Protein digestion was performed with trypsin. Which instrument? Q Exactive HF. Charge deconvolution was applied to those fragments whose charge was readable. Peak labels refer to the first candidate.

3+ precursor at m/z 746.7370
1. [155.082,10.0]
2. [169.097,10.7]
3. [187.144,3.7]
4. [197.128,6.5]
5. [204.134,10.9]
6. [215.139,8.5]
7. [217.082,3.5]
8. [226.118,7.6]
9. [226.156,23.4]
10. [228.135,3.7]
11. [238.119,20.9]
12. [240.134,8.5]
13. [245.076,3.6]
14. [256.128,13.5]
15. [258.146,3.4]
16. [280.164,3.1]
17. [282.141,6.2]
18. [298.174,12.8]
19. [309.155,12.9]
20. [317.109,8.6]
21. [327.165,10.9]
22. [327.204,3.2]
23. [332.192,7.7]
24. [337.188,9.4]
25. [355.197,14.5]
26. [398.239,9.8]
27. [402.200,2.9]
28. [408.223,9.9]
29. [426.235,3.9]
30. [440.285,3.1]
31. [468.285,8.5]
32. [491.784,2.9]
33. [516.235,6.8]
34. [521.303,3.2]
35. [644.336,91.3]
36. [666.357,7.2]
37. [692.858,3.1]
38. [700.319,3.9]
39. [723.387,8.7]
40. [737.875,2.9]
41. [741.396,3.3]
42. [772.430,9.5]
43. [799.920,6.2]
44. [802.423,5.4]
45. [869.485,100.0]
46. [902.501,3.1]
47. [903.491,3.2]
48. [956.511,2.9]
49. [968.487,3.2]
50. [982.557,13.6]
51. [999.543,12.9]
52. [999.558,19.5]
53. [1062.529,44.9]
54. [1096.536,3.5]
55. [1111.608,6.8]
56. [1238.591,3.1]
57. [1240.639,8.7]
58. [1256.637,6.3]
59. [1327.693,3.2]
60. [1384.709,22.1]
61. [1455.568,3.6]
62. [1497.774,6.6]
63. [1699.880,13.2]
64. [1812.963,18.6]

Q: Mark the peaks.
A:
155.082,PG internal
169.097,b2
187.144,LT-CO internal
197.128,LT-H2O internal
204.134,y2
215.139,LT internal
217.082,SE internal
226.118,b3
226.156,PK internal
238.119,PGT-H2O internal
256.128,PGT internal
258.146,y3-NH3
309.155,b4-H2O
327.165,b4
332.192,y4
355.197,PGTV internal
398.239,a5
408.223,b5-H2O
426.235,b5
491.784,y11^2+
521.303,b6-H2O
644.336,y8
692.858,y15^2+
772.430,y9
799.920,y17^2+
869.485,y10
956.511,y20^2+
982.557,y11
1111.608,y12
1240.639,y13
1256.637,b13
1327.693,y14
1384.709,y15
1497.774,y16
1699.880,y18
1812.963,y19

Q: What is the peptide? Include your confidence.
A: APGTVLTTLGSEELPKPGSAGAGK (prob. 0.99)